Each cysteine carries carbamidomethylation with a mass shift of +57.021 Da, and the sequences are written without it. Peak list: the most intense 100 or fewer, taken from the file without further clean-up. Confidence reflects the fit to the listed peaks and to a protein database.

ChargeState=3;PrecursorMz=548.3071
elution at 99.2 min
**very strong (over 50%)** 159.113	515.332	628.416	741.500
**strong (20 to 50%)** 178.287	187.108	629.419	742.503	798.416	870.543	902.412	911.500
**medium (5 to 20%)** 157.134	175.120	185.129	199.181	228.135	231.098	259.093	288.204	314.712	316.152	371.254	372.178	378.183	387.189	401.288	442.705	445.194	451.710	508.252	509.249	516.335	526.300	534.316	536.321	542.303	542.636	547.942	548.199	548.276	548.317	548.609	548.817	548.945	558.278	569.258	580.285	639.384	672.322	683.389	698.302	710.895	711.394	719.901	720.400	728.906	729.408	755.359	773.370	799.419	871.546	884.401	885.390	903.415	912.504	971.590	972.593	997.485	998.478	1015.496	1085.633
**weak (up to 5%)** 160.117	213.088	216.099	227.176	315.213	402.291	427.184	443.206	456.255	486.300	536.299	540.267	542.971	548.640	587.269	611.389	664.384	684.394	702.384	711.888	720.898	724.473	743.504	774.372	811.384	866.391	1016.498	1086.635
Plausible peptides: {"SVEELNTELLNLLR": "99%"}
Theoretical neutral mass: 1641.8938 Da
Error: +3.5 ppm
Intensity explained: 72%
Bond coverage: 12 of 13
Source protein: Large ribosomal subunit protein uL29 (rpmC, P0A7M8)
Residues: 10-23
Protein's organism: Escherichia coli
Peak assignments: 159.113 [a2+], 160.117 [a2+ isotope], 175.120 [y1+], 187.108 [b2+], 199.181 [internal LL-CO], 213.088 [internal TE-H2O], 216.099 [internal NT], 227.176 [internal LL], 228.135 [internal LN], 231.098 [internal TE], 259.093 [internal EE], 288.204 [y2+], 314.712 [y5++], 315.213 [y5++ isotope], 316.152 [b3+], 371.254 [y6++], 372.178 [internal EEL], 401.288 [y3+], 402.291 [y3+ isotope], 427.184 [b4-H2O+], 445.194 [b4+], 486.300 [y8++], 515.332 [y4+], 516.335 [y4+ isotope], 534.316 [y9-H2O++], 540.267 [b5-H2O+], 542.303 [parent-H2O+++], 542.636 [parent-H2O+++ isotope], 542.971 [parent-H2O+++ 2nd isotope], 558.278 [b5+], 611.389 [y5-NH3+], 628.416 [y5+], 629.419 [y5+ isotope], 664.384 [y11++], 672.322 [b6+], 719.901 [y12-H2O++], 720.400 [y12-H2O++ isotope], 720.898 [y12-H2O++ 2nd isotope], 724.473 [y6-NH3+], 728.906 [y12++], 729.408 [y12++ isotope], 741.500 [y6+], 742.503 [y6+ isotope], 743.504 [y6+ 2nd isotope], 755.359 [b7-H2O+], 773.370 [b7+], 774.372 [b7+ isotope], 870.543 [y7+], 871.546 [y7+ isotope], 884.401 [b8-H2O+], 885.390 [b8-NH3+], 902.412 [b8+], 903.415 [b8+ isotope], 971.590 [y8+], 972.593 [y8+ isotope], 997.485 [b9-H2O+], 998.478 [b9-NH3+], 1015.496 [b9+], 1016.498 [b9+ isotope], 1085.633 [y9+], 1086.635 [y9+ isotope]

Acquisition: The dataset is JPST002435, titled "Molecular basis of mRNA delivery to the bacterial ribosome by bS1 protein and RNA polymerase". Source species: Escherichia coli. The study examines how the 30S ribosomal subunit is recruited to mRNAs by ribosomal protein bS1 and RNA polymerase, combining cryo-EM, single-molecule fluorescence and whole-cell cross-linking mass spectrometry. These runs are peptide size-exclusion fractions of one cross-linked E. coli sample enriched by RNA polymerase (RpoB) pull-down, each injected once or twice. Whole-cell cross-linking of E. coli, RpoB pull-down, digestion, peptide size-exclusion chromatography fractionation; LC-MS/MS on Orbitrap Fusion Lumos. Experimental condition: fraction: peptide SEC fraction 10. The sample was digested using trypsin. These are HCD spectra acquired on Orbitrap Fusion Lumos.